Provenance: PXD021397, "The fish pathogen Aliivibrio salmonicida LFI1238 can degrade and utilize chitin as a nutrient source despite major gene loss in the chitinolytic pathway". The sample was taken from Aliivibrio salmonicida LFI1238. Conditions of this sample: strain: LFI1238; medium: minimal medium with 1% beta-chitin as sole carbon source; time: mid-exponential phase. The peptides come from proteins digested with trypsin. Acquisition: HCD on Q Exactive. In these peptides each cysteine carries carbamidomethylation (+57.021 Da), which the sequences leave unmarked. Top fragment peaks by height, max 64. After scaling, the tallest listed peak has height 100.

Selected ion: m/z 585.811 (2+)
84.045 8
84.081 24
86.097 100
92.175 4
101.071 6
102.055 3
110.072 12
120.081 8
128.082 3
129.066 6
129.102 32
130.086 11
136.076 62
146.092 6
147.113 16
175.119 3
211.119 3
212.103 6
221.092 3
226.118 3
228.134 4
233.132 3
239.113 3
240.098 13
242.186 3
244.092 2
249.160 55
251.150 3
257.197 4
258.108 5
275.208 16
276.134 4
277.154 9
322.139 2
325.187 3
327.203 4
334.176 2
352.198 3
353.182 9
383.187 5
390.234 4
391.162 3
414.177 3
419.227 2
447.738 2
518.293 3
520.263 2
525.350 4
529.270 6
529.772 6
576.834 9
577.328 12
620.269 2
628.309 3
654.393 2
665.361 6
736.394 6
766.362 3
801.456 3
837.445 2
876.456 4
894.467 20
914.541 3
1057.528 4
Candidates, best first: {"IYGTAFQDKK": "very high"}
Modifications: none
Calculated mass: 1169.6081 Da
Precursor neutral mass: 1169.607 Da
Ion assignments: {"147.113": "y1", "275.208": "y2", "390.234": "y3", "518.293": "y4", "665.361": "y5", "736.394": "y6", "837.445": "y7", "419.227": "y7(2+)", "894.467": "y8", "447.738": "y8(2+)", "1057.528": "y9", "529.270": "y9(2+)", "277.154": "b2", "334.176": "b3", "129.102": "y1-H2O", "130.086": "y1-NH3", "257.197": "y2-H2O", "876.456": "y8-H2O", "520.263": "y9-H2O(2+)", "249.160": "a2", "221.092": "YG internal", "244.092": "QD internal", "276.134": "FQ internal", "322.139": "YGT internal", "391.162": "FQD internal", "84.045": "imm Q-NH3", "84.081": "imm K-NH3", "86.097": "imm L/I", "101.071": "imm Q", "120.081": "imm F", "136.076": "imm Y", "529.772": "y9(2+)+i"}